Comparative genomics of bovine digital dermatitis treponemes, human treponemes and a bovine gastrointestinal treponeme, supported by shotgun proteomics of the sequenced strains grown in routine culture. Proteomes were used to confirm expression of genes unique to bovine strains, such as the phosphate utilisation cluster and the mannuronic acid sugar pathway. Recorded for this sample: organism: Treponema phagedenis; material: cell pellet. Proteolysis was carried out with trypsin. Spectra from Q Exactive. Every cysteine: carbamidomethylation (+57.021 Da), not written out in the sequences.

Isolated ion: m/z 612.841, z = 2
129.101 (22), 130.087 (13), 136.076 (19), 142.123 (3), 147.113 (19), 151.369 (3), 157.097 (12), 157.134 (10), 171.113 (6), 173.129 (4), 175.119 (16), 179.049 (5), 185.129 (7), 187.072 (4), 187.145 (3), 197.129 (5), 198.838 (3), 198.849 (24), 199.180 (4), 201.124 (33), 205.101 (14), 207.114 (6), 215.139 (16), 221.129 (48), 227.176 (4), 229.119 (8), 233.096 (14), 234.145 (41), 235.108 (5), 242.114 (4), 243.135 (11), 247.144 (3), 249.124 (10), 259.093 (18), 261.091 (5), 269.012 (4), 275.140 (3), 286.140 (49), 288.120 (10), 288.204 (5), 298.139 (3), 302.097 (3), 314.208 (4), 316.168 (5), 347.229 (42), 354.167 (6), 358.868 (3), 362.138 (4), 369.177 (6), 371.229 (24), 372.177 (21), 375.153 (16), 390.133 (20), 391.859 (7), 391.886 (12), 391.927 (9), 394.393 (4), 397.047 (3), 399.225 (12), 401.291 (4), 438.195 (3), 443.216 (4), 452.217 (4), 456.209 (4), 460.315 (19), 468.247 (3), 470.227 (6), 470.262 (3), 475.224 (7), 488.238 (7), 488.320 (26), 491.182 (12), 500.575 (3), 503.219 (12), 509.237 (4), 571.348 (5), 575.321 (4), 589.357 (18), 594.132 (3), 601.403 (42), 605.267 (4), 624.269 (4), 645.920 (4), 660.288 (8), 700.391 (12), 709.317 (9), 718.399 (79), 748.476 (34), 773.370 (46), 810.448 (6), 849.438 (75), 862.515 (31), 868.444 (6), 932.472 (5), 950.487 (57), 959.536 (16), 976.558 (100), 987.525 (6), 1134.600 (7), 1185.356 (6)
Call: TFNNFLSLLR
Posterior probability: 99%
Competing matches: none close
Mods: none | Calculated mass: 1223.6663 Da | Share of listed intensity explained: 24% | Backbone bonds with an ion: 8 of 9 | Protein: Ribose ABC transporter permease (rbsC, A0AAE6M8I7)
Fragment annotation: 175.12 (y1); 221.13 (a2); 249.12 (b2); 288.20 (y2); 314.21 (internal LSL); 401.29 (y3); 488.32 (y4); 601.40 (y5); 748.48 (y6); 862.52 (y7); 959.54 (y8-NH3); 976.56 (y8)
Likely interfering peptide: IGDISTADITMEEILSK (3+), giving 147.11 (y1); 171.11 (b2); 234.15 (y2); 286.14 (b3); 347.23 (y3); 399.23 (b4); 460.32 (y4); 589.36 (y5); 718.40 (y6); 773.37 (b8); 849.44 (y7); 950.49 (y8)